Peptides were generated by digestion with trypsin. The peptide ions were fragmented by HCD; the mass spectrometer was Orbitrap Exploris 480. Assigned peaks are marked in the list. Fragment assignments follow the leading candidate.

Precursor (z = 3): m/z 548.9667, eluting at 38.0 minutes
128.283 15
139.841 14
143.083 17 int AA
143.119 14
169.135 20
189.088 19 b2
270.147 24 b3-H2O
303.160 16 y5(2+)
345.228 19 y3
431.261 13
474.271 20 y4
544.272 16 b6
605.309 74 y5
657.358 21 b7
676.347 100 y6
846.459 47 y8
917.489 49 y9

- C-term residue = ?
  Arginine, written R.

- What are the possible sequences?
  STVAANLAAGLAMEGLR
Estimated confidence: very strong